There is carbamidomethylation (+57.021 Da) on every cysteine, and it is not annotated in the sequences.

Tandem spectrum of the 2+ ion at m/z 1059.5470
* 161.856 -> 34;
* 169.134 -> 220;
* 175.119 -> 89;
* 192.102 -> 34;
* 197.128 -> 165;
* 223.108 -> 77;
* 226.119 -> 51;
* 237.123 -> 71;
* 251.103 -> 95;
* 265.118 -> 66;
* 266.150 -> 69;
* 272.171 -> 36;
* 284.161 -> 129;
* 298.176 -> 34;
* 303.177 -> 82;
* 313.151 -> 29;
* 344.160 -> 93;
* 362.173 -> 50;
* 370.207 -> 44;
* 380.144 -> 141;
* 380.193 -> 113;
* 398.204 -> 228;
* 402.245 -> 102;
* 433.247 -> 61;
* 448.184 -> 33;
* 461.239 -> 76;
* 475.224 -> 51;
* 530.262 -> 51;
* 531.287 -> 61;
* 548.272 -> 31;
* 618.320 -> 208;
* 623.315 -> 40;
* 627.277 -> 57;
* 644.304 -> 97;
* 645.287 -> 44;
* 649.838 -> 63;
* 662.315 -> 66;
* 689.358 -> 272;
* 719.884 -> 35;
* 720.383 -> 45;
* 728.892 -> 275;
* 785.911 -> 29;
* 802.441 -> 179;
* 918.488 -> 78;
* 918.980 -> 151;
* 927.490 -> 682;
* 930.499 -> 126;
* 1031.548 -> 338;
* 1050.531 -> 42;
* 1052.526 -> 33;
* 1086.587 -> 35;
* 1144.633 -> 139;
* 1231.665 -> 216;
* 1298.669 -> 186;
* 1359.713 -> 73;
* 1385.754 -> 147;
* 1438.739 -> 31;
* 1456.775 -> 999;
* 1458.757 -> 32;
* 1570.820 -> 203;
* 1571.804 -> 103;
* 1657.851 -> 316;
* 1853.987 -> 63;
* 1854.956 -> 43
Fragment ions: y1 = 175.119; y2 = 303.177; y3 = 402.245; y4 = 531.287; y5 = 618.320; y6 = 689.358; y7 = 802.441; y8 = 930.499; y9 = 1031.548; y10 = 1144.633; y11 = 1231.665; y12 = 1359.713; y13 = 1456.775; y13++ = 728.892; y14 = 1570.820; y14++ = 785.911; y15 = 1657.851; y17 = 1853.987; y17++ = 927.490; b2 = 265.118; b3 = 362.173; b4 = 461.239; b5 = 548.272; b6 = 662.315; y13-H2O++ = 719.884; y13-NH3++ = 720.383; y17-H2O++ = 918.488; y17-NH3++ = 918.980; b3-H2O = 344.160; b5-H2O = 530.262; b6-H2O = 644.304; b6-NH3 = 645.287; a2 = 237.123; a4 = 433.247; parent-H2O++ = 1050.531; int. PV-CO = 169.134; int. PV = 197.128; int. PQ = 226.119; int. PVS-H2O = 266.150; int. PVS = 284.161; int. TPV = 298.176; int. PQS = 313.151; int. PVSN = 398.204; int. PVSNPQ = 623.315
Rank 1: YTPVSNPQSLTQLASEVQR, probability 0.99
Modified residues: none
Theoretical neutral mass: 2117.0753 Da
Precursor error: +2.0 ppm
Matched intensity: 82%
Bonds covered: 17 of 18
Observed mass: 2117.079 Da
Stretches of unproven order: Y1-T2

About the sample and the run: The analysed material came from Psylliodes chrysocephalus. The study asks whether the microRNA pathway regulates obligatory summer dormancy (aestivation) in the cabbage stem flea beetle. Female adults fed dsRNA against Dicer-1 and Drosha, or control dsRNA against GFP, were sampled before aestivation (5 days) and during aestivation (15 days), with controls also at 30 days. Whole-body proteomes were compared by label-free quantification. Digest: trypsin. Mass spectrometer Q Exactive, fragmentation HCD.